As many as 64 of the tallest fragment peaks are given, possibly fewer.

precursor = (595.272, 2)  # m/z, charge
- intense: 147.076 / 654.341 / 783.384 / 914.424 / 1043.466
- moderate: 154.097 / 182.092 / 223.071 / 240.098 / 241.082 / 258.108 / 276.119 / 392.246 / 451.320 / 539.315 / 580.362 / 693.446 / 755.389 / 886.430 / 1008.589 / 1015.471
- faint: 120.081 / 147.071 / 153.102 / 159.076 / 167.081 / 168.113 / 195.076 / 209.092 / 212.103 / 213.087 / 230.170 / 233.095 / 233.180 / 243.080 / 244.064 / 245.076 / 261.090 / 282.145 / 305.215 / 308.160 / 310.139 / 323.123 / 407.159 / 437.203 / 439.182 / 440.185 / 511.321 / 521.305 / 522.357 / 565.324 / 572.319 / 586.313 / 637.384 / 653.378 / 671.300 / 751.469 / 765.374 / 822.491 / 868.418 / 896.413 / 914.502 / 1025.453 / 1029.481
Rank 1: [TMTpro]-SFDEMEQ (prob. 0.99)
PTMs: a TMTpro tag on the N-terminus; Chemical formula: C44[13C]7H77N9[15N]2O19S; Share of listed intensity explained: 70%; Cleavages seen: 6 of 6; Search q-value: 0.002; From protein: Cholesterol transporter ABCA5 (Abca5, Q8K448); Location: 815-821; Observed mass: 1188.529 Da; Termini: one end was not made by the enzyme
Peak annotations: 147.076 [y1], 276.119 [y2], 407.159 [y3], 392.246 [b1], 539.315 [b2], 654.341 [b3], 783.384 [b4], 914.424 [b5], 1043.466 [b6], 258.108 [y2-H2O], 521.305 [b2-H2O], 765.374 [b4-H2O], 896.413 [b5-H2O], 1025.453 [b6-H2O], 511.321 [a2], 755.389 [a4], 886.430 [a5], 1015.471 [a6], 233.095 [internal-EM-CO], 243.080 [internal-EM-H2O], 245.076 [internal-DE], 261.090 [internal-EM], 120.081 [imm(F)], 305.215 [tag ion]

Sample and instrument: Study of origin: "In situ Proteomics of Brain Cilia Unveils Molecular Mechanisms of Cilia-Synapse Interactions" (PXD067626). Sample species: Mus musculus. The sample: extract: streptavidin-enriched biotinylated proteins; fraction: fraction 1. The proteins were cleaved with trypsin. These are HCD spectra.